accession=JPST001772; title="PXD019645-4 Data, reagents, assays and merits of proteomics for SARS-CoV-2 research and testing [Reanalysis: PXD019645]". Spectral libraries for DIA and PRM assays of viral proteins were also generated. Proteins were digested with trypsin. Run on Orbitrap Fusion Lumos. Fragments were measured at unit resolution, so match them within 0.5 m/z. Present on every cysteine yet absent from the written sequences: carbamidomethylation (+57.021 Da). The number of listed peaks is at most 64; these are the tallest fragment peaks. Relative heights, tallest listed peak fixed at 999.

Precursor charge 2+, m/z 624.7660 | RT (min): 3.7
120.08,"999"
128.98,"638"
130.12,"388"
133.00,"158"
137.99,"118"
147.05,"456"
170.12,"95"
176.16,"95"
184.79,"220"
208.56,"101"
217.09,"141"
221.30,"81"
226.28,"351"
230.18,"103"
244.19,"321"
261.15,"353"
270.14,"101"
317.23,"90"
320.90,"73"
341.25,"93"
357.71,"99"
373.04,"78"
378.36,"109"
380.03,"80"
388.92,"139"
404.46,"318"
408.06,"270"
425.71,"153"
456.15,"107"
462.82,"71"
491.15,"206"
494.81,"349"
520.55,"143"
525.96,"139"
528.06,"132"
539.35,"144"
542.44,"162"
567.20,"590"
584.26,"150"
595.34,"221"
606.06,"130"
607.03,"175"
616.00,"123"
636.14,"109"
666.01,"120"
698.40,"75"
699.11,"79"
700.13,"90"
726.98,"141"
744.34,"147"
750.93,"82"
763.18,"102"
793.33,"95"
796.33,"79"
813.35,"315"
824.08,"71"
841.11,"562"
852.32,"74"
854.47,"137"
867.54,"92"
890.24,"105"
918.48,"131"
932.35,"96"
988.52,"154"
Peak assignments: 120.08: Imm-F, 128.98: a1, 567.20: b4, 841.11: b6, 147.05: y1, 261.15: y2, 494.81: b7²⁺, 408.06: y3, 988.52: b7, 616.00: prec-H2O²⁺, 932.35: y7, 317.23: b2, 699.11: a5, 824.08: b6-NH3
Proposed sequence: RCSYCNFNK (secure, 99%)
Modifications: only the fixed ones
Error: -0.1 ppm
Share of listed intensity explained: 41%
Bond coverage: 5 of 8
Neutral mass: 1247.517 Da
Order not fixed by the main ion series: R1-C2, S3-Y4, C5-N6